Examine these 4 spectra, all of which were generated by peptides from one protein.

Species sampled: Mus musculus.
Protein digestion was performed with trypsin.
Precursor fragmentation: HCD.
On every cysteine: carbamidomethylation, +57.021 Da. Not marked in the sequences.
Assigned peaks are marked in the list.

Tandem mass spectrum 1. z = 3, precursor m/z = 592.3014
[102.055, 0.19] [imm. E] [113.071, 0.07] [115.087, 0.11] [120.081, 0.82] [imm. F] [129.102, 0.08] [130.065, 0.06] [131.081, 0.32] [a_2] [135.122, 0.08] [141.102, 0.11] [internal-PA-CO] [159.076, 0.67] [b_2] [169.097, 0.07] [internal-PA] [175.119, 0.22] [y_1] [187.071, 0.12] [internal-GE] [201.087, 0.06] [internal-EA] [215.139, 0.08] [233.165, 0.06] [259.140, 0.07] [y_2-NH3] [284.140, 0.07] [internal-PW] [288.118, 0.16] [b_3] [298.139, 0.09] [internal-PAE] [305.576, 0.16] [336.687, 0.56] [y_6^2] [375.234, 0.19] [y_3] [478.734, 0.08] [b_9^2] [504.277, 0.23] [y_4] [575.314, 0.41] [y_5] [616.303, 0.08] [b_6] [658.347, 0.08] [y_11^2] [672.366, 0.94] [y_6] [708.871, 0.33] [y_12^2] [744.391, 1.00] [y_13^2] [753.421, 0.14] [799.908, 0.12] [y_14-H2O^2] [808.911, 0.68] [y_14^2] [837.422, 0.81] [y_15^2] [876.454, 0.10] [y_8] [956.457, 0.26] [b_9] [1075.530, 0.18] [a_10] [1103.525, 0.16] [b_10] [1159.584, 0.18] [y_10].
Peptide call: TGEATRPWGFPAEVTR
Confidence: 99%

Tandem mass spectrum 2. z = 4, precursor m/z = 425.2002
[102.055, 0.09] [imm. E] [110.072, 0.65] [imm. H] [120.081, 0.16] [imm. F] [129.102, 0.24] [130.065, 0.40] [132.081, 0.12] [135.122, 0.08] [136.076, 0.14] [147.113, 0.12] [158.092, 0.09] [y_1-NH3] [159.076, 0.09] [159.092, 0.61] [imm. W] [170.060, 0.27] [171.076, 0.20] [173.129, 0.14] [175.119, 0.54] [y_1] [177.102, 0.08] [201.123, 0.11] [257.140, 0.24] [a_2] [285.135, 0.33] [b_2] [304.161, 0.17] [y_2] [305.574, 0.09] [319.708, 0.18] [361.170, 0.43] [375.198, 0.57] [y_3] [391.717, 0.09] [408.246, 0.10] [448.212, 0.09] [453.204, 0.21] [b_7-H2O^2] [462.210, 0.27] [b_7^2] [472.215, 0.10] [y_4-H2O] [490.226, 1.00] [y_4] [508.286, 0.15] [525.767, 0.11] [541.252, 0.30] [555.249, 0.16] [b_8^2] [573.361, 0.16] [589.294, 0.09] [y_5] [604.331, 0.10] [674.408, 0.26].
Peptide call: HFHDRETWVDAER
Confidence: 99%

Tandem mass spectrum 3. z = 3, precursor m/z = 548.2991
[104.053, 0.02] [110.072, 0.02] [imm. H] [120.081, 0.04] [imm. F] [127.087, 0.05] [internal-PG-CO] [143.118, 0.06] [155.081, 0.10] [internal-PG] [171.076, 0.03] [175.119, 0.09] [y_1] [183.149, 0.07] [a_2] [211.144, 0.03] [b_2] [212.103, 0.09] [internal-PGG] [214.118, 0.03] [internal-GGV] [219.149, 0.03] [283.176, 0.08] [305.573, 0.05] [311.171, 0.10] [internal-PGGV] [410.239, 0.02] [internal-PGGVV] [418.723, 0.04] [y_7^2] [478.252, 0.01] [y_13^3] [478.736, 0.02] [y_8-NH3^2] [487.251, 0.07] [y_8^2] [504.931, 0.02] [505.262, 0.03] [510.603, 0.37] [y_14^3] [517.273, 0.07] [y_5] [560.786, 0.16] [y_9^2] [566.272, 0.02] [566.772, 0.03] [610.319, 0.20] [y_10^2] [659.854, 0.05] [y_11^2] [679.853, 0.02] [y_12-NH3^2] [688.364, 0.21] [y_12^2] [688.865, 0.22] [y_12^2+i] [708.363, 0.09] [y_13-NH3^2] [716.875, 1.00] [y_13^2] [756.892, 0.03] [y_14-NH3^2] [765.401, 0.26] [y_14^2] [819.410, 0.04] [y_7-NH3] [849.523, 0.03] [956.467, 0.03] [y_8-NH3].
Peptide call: LPGGVVFHYRPGSTR
Confidence: 99%

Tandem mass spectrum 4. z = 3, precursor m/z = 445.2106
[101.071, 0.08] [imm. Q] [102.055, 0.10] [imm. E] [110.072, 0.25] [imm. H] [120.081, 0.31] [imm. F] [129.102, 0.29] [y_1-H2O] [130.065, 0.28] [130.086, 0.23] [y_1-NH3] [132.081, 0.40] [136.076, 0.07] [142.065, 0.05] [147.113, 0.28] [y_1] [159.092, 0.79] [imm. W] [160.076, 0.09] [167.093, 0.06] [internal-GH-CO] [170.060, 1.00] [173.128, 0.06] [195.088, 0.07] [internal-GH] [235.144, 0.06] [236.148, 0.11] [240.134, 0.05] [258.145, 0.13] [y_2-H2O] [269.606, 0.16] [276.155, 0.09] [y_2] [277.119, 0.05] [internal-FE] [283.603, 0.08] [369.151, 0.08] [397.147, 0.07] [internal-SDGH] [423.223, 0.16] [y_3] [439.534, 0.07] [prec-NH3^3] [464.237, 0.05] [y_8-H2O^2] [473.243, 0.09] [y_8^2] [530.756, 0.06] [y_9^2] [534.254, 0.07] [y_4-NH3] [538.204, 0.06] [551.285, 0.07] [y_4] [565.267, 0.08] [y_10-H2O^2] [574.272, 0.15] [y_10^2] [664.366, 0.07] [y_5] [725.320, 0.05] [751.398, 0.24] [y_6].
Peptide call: WSDGHSLQFEK
Confidence: 99%

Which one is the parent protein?
Aggrecan core protein (Acan, Q61282).